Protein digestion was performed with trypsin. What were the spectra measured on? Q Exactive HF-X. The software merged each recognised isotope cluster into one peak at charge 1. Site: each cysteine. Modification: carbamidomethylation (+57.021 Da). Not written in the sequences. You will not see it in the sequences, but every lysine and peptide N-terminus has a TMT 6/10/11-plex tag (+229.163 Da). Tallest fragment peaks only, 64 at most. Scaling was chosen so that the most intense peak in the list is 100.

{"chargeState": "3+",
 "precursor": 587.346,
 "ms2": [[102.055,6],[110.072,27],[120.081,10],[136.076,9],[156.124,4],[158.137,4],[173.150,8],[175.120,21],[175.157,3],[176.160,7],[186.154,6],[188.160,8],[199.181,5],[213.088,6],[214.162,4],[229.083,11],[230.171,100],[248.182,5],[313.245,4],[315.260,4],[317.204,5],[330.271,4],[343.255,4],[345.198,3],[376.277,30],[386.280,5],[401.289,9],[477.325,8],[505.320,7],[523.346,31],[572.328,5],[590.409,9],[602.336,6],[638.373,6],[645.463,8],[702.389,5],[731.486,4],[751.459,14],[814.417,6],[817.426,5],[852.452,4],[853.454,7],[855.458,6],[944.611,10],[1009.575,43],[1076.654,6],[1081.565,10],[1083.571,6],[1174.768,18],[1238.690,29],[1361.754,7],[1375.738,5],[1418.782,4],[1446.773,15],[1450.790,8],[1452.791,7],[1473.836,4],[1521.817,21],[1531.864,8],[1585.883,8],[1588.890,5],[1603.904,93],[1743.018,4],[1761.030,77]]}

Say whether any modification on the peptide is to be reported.
No modifications to list.

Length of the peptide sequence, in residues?
The peptide has 9 residues.

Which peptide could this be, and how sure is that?
SGKYDLDFK
Match confidence: confident, 99%

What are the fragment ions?
376.277 y1
523.346 y2
638.373 y3
751.459 y4
317.204 b1
731.486 b3
1009.575 b5
120.081 imm F
136.076 imm Y
230.171 intact tag

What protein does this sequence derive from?
Alpha-enolase (ENO1, P06733), residues 254 to 262.